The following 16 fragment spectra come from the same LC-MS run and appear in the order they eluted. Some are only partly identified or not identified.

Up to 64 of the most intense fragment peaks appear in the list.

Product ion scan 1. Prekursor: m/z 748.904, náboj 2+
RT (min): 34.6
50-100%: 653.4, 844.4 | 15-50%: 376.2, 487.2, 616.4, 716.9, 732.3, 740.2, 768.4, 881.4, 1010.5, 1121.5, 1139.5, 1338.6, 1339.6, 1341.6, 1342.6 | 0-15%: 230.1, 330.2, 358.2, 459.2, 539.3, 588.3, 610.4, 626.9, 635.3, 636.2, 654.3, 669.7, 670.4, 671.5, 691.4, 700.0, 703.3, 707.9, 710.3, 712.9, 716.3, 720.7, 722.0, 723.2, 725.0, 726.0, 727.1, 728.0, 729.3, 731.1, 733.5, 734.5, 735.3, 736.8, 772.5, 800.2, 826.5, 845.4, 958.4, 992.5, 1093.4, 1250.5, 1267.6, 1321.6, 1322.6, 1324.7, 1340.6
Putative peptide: (+229.16)-QEEIDNYK(+229.16) 99%
Taxon: Homo sapiens
Peak identities:
* 653.4 = y3+
* 844.4 = b5+
* 740.2 = prec-H2O++
* 616.4 = b3+
* 1139.5 = y7+
* 1121.5 = b7+
* 1010.5 = y6+
* 487.2 = b2+
* 881.4 = y5+
* 768.4 = y4+
* 376.2 = y1+
* 729.3 = b4+
* 358.2 = b1+
* 539.3 = y2+
* 958.4 = b6+
* 330.2 = a1+
* 845.4 = b5+ M+1
* 588.3 = a3+
* 654.3 = y3+ M+1
* 636.2 = y3-NH3+
* 459.2 = a2+
* 635.3 = y3-H2O+
* 826.5 = b5-H2O+
* 992.5 = y6-H2O+

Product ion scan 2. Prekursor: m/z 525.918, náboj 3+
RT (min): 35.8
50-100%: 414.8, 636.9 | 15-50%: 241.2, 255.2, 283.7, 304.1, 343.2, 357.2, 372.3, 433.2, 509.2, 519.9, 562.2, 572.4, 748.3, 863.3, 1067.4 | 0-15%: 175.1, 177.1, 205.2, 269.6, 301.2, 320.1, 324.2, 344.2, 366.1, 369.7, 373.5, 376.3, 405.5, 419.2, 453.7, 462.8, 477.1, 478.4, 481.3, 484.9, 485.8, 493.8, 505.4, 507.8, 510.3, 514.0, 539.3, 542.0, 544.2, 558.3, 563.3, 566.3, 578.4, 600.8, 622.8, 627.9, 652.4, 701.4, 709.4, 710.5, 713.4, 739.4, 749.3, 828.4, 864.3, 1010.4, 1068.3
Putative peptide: (+229.16)-AAHGFDWEEER 99%
Taxon: Homo sapiens
Peak identities:
* 414.8 = b6++
* 636.9 = b9++
* 748.3 = y5+
* 863.3 = y6+
* 283.7 = b4++
* 255.2 = b3++
* 509.2 = b3+
* 372.3 = b2+
* 304.1 = y2+
* 562.2 = y4+
* 572.4 = b8++
* 519.9 = prec-H2O+++
* 357.2 = b5++
* 1067.4 = y8+
* 433.2 = y3+
* 507.8 = b7++
* 510.3 = b3+ M+1
* 701.4 = b10++
* 566.3 = b4+
* 1010.4 = y7+
* 828.4 = b6+
* 749.3 = y5+ M+1
* 864.3 = y6+ M+1
* 301.2 = b1+
* 1068.3 = y8+ M+1
* 713.4 = b5+
* 175.1 = y1+
* 481.3 = a3+
* 544.2 = y4-H2O+

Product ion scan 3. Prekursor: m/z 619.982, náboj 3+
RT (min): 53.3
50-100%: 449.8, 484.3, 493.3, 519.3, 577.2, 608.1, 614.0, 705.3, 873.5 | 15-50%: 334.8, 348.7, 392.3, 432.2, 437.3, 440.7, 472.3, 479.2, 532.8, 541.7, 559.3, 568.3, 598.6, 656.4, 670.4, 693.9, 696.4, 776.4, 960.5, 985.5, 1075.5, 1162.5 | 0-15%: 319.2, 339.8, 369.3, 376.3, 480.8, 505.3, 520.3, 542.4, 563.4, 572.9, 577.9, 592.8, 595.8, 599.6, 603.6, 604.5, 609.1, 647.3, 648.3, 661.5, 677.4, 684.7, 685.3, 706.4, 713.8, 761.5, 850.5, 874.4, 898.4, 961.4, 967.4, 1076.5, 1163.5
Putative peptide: (+229.16)-LESHSDSPAWSLSGR 99%
Taxon: Homo sapiens
Peak identities:
* 493.3 = b7++
* 873.5 = y8+
* 449.8 = b6++
* 705.3 = y6+
* 577.2 = b9++
* 614.0 = prec-H2O+++
* 519.3 = y5+
* 484.3 = b7-H2O++
* 472.3 = b2+
* 960.5 = y9+
* 437.3 = y8++
* 693.9 = y13++
* 392.3 = b5++
* 776.4 = y7+
* 541.7 = b8++
* 985.5 = b7+
* 348.7 = b4++
* 568.3 = b9-H2O++
* 670.4 = b10++
* 696.4 = b4+
* 1162.5 = y11+
* 1075.5 = y10+
* 559.3 = b3+
* 432.2 = y4+
* 532.8 = b8-H2O++
* 713.8 = b11++
* 874.4 = y8+ M+1
* 319.2 = y3+
* 961.4 = y9+ M+1
* 898.4 = b6+
* 761.5 = b12-H2O++
* 480.8 = y9++
* 967.4 = b7-H2O+
* 520.3 = y5+ M+1
* 661.5 = b10-H2O++
* 706.4 = y6+ M+1
* 572.9 = y11-H2O++
* 1076.5 = y10+ M+1
* 1163.5 = y11+ M+1

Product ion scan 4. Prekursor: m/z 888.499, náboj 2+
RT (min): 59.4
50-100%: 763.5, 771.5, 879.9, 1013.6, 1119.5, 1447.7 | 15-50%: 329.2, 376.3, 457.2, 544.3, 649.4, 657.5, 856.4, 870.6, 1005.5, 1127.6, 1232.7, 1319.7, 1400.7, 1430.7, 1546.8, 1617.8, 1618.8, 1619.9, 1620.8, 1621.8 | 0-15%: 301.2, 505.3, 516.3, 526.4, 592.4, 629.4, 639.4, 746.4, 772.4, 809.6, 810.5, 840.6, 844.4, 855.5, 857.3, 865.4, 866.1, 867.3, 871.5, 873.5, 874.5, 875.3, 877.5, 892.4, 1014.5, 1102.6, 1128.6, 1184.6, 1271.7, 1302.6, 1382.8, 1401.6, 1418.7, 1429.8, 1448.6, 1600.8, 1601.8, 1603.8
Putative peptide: (+229.16)-VQSLNIENGSEK(+229.16) 99%
Taxon: Homo sapiens
Peak identities:
* 879.9 = prec-H2O++
* 771.5 = b5+
* 1119.5 = y8+
* 763.5 = y5+
* 1013.6 = b7+
* 1447.7 = y11+
* 1319.7 = y10+
* 376.3 = y1+
* 544.3 = b3+
* 649.4 = y4+
* 1400.7 = b11+
* 657.5 = b4+
* 1005.5 = y7+
* 457.2 = b2+
* 329.2 = b1+
* 1232.7 = y9+
* 1127.6 = b8+
* 1430.7 = y11-NH3+
* 592.4 = y3+
* 874.5 = y6-H2O+
* 1271.7 = b10+
* 629.4 = a4+
* 516.3 = a3+
* 505.3 = y2+
* 639.4 = b4-H2O+
* 1184.6 = b9+
* 892.4 = y6+
* 746.4 = y5-NH3+
* 772.4 = b5+ M+1
* 301.2 = a1+
* 1448.6 = y11+ M+1
* 1382.8 = b11-H2O+
* 526.4 = b3-H2O+
* 1014.5 = b7+ M+1
* 1401.6 = b11+ M+1
* 1302.6 = y10-NH3+
* 1128.6 = b8+ M+1

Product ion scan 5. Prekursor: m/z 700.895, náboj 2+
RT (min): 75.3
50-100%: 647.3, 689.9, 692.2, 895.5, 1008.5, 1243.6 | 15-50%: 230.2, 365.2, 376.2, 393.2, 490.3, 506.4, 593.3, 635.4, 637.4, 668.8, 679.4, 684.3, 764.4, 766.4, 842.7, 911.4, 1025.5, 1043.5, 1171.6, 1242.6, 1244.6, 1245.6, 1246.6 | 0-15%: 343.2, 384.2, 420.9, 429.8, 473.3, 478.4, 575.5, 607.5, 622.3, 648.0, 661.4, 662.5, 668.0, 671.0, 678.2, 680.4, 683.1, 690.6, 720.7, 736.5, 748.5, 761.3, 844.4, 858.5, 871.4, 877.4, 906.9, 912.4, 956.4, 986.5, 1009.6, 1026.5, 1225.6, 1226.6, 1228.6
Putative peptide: (+229.16)-YIEEFNK(+229.16) 99%
Taxon: Homo sapiens
Peak identities:
* 1008.5 = y6+
* 692.2 = prec-H2O++
* 895.5 = y5+
* 766.4 = y4+
* 635.4 = b3+
* 637.4 = y3+
* 764.4 = b4+
* 393.2 = b1+
* 506.4 = b2+
* 490.3 = y2+
* 376.2 = y1+
* 911.4 = b5+
* 1025.5 = b6+
* 365.2 = a1+
* 1026.5 = b6+ M+1
* 478.4 = a2+
* 877.4 = y5-H2O+
* 473.3 = y2-NH3+
* 736.5 = a4+
* 912.4 = b5+ M+1
* 607.5 = a3+
* 748.5 = y4-H2O+
* 1009.6 = y6+ M+1

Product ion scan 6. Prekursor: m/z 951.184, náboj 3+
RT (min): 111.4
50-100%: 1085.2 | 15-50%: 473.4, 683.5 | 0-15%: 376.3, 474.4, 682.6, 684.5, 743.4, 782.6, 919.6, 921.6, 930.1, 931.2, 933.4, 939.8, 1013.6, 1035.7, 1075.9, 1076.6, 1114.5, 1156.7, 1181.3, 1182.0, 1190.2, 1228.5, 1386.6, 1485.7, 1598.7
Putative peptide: (+229.16)-NANVQDAATNSAVLNENNVPLPK(+229.16) 90%
Taxon: Homo sapiens
Peak identities:
* 1085.2 = b19++
* 683.5 = y4+
* 473.4 = y2+
* 1190.2 = b21++
* 684.5 = y4+ M+1
* 1485.7 = b13+
* 1035.7 = b18++
* 1013.6 = b8+
* 1598.7 = b14+
* 921.6 = b16++
* 782.6 = y5+
* 1386.6 = b12+
* 376.3 = y1+
* 474.4 = y2+ M+1

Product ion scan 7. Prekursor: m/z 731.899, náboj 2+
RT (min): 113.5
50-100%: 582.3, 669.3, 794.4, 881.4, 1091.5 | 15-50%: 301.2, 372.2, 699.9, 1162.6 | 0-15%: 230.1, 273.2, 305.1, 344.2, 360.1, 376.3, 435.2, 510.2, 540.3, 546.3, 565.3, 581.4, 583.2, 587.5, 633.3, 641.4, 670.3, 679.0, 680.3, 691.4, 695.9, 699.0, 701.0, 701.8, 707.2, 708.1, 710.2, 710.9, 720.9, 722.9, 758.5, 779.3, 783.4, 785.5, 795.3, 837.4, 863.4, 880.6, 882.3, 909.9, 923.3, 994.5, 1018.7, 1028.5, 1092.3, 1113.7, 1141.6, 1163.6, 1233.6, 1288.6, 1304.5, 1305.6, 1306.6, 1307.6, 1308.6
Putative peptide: (+229.16)-AAPAEPDFIFR 99%
Taxon: Homo sapiens
Peak identities:
* 582.3 = y4+
* 1091.5 = y9+
* 881.4 = b7+
* 669.3 = b5+
* 794.4 = y6+
* 372.2 = b2+
* 1162.6 = y10+
* 301.2 = b1+
* 1141.6 = b9+
* 1028.5 = b8+
* 722.9 = prec-H2O++
* 1288.6 = b10+
* 641.4 = a5+
* 344.2 = a2+
* 540.3 = b4+
* 273.2 = a1+
* 583.2 = y4+ M+1
* 1092.3 = y9+ M+1
* 882.3 = b7+ M+1
* 923.3 = y7+
* 795.3 = y6+ M+1
* 994.5 = y8+
* 305.1 = y2-NH3+
* 670.3 = b5+ M+1
* 546.3 = y9++
* 565.3 = y4-NH3+
* 1163.6 = y10+ M+1
* 435.2 = y3+
* 863.4 = b7-H2O+

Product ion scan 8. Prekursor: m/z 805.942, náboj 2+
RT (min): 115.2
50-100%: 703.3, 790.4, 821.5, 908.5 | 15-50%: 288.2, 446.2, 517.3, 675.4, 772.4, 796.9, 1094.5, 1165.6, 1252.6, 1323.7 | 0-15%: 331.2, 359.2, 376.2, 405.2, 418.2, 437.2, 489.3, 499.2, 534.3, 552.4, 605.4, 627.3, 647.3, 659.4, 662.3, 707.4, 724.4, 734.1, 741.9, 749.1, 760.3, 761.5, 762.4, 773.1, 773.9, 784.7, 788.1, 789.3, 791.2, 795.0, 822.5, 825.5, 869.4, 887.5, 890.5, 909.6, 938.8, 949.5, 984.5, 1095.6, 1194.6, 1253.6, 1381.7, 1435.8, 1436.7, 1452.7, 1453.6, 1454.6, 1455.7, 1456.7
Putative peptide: (+229.16)-ESAWSPPPIEIR 99%
Taxon: Homo sapiens
Peak identities:
* 821.5 = y7+
* 790.4 = b5+
* 908.5 = y8+
* 703.3 = b4+
* 1094.5 = y9+
* 1323.7 = b10+
* 517.3 = b3+
* 1252.6 = y11+
* 288.2 = y2+
* 772.4 = b5-H2O+
* 796.9 = prec-H2O++
* 1165.6 = y10+
* 675.4 = a4+
* 446.2 = b2+
* 359.2 = b1+
* 724.4 = y6+
* 1436.7 = b11+
* 489.3 = a3+
* 762.4 = a5+
* 627.3 = y5+
* 791.2 = b5+ M+1
* 1194.6 = b9+
* 331.2 = a1+
* 887.5 = b6+
* 707.4 = y6-NH3+
* 869.4 = b6-H2O+
* 1253.6 = y11+ M+1
* 822.5 = y7+ M+1
* 984.5 = b7+
* 418.2 = a2+
* 499.2 = b3-H2O+
* 1095.6 = y9+ M+1
* 909.6 = y8+ M+1
* 890.5 = y8-H2O+

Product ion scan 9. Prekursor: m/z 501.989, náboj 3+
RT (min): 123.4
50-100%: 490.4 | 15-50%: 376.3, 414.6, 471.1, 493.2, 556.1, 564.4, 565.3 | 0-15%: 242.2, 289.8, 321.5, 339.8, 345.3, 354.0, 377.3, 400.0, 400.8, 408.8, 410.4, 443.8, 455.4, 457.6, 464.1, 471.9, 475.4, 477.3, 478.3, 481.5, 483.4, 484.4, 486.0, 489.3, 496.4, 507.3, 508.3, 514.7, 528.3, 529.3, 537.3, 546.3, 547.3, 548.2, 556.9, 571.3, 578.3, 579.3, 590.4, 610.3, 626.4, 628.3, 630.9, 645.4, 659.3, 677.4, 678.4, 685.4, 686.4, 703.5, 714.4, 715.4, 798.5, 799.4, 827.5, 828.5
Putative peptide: (+229.16)-ALVSNLISTK(+229.16) 99%
Taxon: Homo sapiens
Peak identities:
* 471.1 = b7++
* 564.4 = y3+
* 376.3 = y1+
* 414.6 = b6++
* 514.7 = b8++
* 377.3 = y1+ M+1
* 477.3 = y2+
* 827.5 = b6+
* 714.4 = b5+
* 478.3 = y2+ M+1

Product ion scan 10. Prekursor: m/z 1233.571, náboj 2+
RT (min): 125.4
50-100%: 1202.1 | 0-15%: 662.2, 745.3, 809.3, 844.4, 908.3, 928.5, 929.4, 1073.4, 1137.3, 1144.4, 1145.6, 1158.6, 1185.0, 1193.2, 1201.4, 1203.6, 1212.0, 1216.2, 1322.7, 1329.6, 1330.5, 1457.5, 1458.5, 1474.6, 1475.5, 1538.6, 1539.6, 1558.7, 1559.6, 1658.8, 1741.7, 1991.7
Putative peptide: (+229.16)-DMGEM(+15.99)VTQGQTDAQYMFLR 80%; else (+229.16)-DM(+15.99)GEMVTQGQTDAQYMFLR 10%
These differ only in where the modification sits.
Taxon: Homo sapiens
Peak identities (first sequence):
* 928.5 = y7+
* 1539.6 = b12+ M+1
* 1538.6 = b12+
* 1329.6 = y11+
* 1558.7 = y13+
* 908.3 = b6+
* 662.2 = b4+
* 809.3 = b5+

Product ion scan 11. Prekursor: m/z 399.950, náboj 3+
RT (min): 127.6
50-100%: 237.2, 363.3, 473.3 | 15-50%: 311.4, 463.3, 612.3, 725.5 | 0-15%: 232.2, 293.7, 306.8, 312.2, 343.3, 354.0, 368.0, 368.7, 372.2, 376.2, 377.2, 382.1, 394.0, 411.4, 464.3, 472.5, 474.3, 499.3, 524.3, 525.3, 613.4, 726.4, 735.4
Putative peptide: (+229.16)-GLVLLPK(+229.16) 70%; else (+229.16)-VIGLLPK(+229.16) 25%
More than one peptide fits the precursor and some of the fragments.
Peak identities (first sequence):
* 473.3 = y2+
* 237.2 = y2++
* 363.3 = b5++
* 612.3 = b4+
* 725.5 = b5+
* 474.3 = y2+ M+1
* 394.0 = prec-H2O+++
* 293.7 = y3++
* 613.4 = b4+ M+1
* 726.4 = b5+ M+1
* 376.2 = y1+
* 306.8 = b4++
* 499.3 = b3+
* 377.2 = y1+ M+1

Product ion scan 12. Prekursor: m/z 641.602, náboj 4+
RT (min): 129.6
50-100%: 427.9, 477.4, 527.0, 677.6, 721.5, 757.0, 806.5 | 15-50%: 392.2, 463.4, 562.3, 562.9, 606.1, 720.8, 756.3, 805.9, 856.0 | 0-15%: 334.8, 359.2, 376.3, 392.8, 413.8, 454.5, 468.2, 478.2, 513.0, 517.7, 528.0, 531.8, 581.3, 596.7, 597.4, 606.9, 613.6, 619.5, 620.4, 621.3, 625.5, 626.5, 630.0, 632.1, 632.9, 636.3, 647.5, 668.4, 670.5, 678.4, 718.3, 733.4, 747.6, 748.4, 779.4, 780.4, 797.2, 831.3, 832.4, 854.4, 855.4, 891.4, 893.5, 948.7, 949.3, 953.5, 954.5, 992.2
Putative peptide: (+229.16)-THISDAVVASGAPLAILYDHQR 99%
Taxon: Homo sapiens
Peak identities:
* 427.9 = b6++
* 477.4 = b7++
* 527.0 = b8++
* 677.6 = y12++
* 756.3 = y14++
* 805.9 = y15++
* 720.8 = y13++
* 606.1 = b10++
* 562.3 = b9++
* 392.2 = b5++
* 613.6 = y10++
* 468.2 = b2+
* 632.9 = y18+++
* 797.2 = b21+++ or y15-H2O++
* 625.5 = b11-H2O++
* 953.5 = b7+
* 718.3 = y5+
* 954.5 = b7+ M+1
* 948.7 = y18++
* 854.4 = b6+
* 992.2 = y19++
* 831.3 = y6+
* 581.3 = b3+
* 668.4 = b4+

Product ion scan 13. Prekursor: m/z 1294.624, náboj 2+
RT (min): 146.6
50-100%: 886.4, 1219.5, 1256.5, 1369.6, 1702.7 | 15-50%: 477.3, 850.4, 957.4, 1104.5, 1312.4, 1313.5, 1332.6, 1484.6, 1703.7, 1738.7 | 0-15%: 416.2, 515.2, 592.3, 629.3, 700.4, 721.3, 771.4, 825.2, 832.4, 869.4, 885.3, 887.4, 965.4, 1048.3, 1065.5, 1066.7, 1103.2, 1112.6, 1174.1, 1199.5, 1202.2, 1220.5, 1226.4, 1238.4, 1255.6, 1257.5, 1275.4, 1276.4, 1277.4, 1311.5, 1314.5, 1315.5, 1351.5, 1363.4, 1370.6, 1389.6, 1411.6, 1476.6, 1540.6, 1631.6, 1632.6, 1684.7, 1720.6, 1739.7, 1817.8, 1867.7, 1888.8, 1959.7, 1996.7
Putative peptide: (+229.16)-GEVNAADAFDIGSFDEEDTK(+229.16) 99%
Peak identities:
* 1219.5 = b10+
* 1702.7 = y13+
* 1369.6 = y10+
* 886.4 = b7+
* 1256.5 = y9+
* 1738.7 = b15+
* 477.3 = y2+
* 1332.6 = b11+
* 850.4 = y5+
* 1484.6 = y11+
* 1104.5 = b9+
* 957.4 = b8+
* 1703.7 = y13+ M+1
* 1199.5 = y8+
* 1220.5 = b10+ M+1
* 1817.8 = y14+
* 629.3 = b4+
* 1370.6 = y10+ M+1
* 700.4 = b5+
* 1631.6 = y12+
* 771.4 = b6+
* 1389.6 = b12+
* 1684.7 = y13-H2O+
* 721.3 = y4+
* 1888.8 = y15+
* 887.4 = b7+ M+1
* 416.2 = b2+
* 1257.5 = y9+ M+1
* 965.4 = y6+
* 832.4 = y5-H2O+
* 1351.5 = y10-H2O+
* 592.3 = y3+
* 1632.6 = y12+ M+1
* 1739.7 = b15+ M+1
* 1867.7 = b16+
* 869.4 = b7-NH3+
* 515.2 = b3+
* 1959.7 = y16+
* 1112.6 = y7+
* 1720.6 = b15-H2O+
* 1476.6 = b13+

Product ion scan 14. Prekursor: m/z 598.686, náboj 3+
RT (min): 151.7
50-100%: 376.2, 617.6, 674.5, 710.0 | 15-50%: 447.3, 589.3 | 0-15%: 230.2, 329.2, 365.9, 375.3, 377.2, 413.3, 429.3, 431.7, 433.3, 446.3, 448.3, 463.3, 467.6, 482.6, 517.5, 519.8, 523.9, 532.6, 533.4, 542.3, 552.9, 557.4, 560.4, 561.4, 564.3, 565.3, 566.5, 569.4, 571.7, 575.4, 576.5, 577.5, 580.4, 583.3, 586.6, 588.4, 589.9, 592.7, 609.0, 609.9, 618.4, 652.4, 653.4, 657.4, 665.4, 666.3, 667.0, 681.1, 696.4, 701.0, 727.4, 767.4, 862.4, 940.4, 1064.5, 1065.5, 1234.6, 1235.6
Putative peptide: (+229.16)-STFSPISDIGLAK(+229.16) 99%
Taxon: Homo sapiens
Peak identities:
* 710.0 = b12++
* 674.5 = b11++
* 617.6 = b10++ or y4+
* 376.2 = y1+
* 447.3 = y2+
* 589.3 = b9++
* 560.4 = y3+
* 1064.5 = b8+
* 532.6 = b8++
* 652.4 = b4+
* 565.3 = b3+
* 377.2 = y1+ M+1
* 431.7 = b6++
* 580.4 = b9-H2O++
* 862.4 = b6+
* 1234.6 = b10+
* 1065.5 = b8+ M+1
* 448.3 = y2+ M+1
* 609.0 = b10-H2O++
* 665.4 = b11-H2O++
* 429.3 = y2-H2O+
* 653.4 = b4+ M+1
* 1235.6 = b10+ M+1
* 566.5 = b3+ M+1
* 561.4 = y3+ M+1

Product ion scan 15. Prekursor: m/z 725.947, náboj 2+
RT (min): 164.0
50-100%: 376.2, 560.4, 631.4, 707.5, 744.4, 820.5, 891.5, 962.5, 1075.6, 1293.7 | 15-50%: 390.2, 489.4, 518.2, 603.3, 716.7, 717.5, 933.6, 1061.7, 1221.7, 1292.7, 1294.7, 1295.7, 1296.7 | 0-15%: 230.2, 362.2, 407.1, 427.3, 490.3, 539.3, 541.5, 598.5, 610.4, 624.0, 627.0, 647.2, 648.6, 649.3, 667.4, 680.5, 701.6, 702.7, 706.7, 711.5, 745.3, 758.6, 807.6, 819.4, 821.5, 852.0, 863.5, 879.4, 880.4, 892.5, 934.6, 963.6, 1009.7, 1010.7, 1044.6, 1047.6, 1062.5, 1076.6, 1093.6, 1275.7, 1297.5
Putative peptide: (+229.16)-C(+57.02)QLLFALK(+229.16) 99%
Taxon: Homo sapiens
Peak identities:
* 707.5 = y4+
* 631.4 = b3+
* 820.5 = y5+
* 744.4 = b4+
* 962.5 = b6+
* 891.5 = b5+
* 376.2 = y1+
* 560.4 = y3+
* 1075.6 = b7+
* 518.2 = b2+
* 489.4 = y2+
* 933.6 = y6+
* 1061.7 = y7+
* 390.2 = b1+
* 716.7 = prec-H2O++
* 603.3 = a3+
* 362.2 = a1+
* 1044.6 = y7-NH3+
* 863.5 = a5+
* 745.3 = b4+ M+1
* 821.5 = y5+ M+1
* 1047.6 = a7+
* 892.5 = b5+ M+1
* 963.6 = b6+ M+1
* 1062.5 = y7+ M+1
* 1076.6 = b7+ M+1

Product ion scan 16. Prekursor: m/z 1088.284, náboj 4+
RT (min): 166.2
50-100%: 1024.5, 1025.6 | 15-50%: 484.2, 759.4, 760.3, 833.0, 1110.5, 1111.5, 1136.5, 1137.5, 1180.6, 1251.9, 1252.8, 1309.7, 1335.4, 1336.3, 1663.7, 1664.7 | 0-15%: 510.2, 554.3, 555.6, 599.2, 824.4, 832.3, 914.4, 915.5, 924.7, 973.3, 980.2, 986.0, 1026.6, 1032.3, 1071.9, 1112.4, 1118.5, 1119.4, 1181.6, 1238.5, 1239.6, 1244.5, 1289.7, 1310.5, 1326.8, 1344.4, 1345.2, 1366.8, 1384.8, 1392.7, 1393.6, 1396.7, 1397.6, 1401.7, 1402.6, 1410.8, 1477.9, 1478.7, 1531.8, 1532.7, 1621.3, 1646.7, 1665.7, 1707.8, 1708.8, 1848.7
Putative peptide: (+229.16)-SPETDPPAPPALESDNPSQPETSLPGISAQPVSDLDPDPR 90%
Taxon: Homo sapiens
Peak identities:
* 1024.5 = b8+
* 1025.6 = b8+ M+1
* 759.4 = b5+
* 1110.5 = y10+
* 1111.5 = y10+ M+1
* 1663.7 = y16+ or y32++
* 760.3 = b5+ M+1
* 1335.4 = b24-H2O++
* 484.2 = y4+
* 1309.7 = y12+
* 1396.7 = y13+
* 1397.6 = y13+ M+1
* 1238.5 = y11+
* 914.4 = y8+
* 1402.6 = b12+
* 924.7 = b16++
* 832.3 = y16++
* 1392.7 = b25++
* 1477.9 = b27++
* 1239.6 = y11+ M+1
* 1344.4 = b24++
* 599.2 = y5+
* 1401.7 = y27-NH3++ or y27-H2O++
* 915.5 = y8+ M+1
* 1384.8 = b12-H2O+
* 1244.5 = b22++
* 1646.7 = y16-NH3+
* 1532.7 = b13+ M+1
* 1366.8 = y26++
* 1531.8 = b13+
* 1310.5 = y12+ M+1
* 1289.7 = b11+

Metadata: The sample material stems from Homo sapiens. Recorded for this sample: run type: fraction series; strain: Jurkat; material: cells; health: T-cell acute lymphoblastic leukemia cell line; time: 4 hours; tmt channels: vehicle (DMSO) x3, ALV1 1 µM, ALV2 1 µM; fraction: 6. Proteins were proteolysed with trypsin. Instrument used: Orbitrap Fusion Lumos. Fragmentation used: CID. MS2 resolution: low (0.5 m/z tolerance).